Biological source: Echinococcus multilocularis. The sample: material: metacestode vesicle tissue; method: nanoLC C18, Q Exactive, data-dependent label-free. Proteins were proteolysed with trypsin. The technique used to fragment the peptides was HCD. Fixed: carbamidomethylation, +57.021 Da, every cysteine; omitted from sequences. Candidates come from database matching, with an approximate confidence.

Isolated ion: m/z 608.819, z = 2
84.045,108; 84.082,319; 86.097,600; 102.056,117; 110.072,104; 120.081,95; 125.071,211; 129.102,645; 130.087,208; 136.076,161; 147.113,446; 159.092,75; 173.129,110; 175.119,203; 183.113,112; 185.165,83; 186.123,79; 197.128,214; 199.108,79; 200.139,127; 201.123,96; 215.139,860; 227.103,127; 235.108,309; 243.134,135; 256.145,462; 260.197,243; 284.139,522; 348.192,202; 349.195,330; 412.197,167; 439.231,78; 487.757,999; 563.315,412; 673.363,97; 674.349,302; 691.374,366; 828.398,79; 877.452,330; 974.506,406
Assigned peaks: y1 +K at 147.113, y6 at 563.315, y7 +Q at 691.374, y8 +W at 877.452, y8++ at 439.231, y9 +P at 974.506, y9++ at 487.757, b2 +EL at 243.134, y1-H2O at 129.102, y1-NH3 at 130.087, y7-H2O at 673.363, y7-NH3 at 674.349, a1 at 102.056, a2 at 215.139, int GK at 186.123, int PW-CO at 256.145, int PW at 284.139, int PWQ at 412.197, immonium E-H2O at 84.045, immonium K-NH3 at 84.082, immonium L/I at 86.097, immonium W at 159.092
Suggested sequence: ELPWQGSSGKK
Confidence: 0.99
Other possibilities: none
Modified residues: none; Chemical formula: C54H85N15O17; Calculated mass: 1215.6248 Da; From protein: Glutamate dehydrogenase (A0A068Y8H1); Protein positions: 54-64; Observed mass: 1215.623 Da; Residues whose order the peaks leave open: E1-L2, G6-K10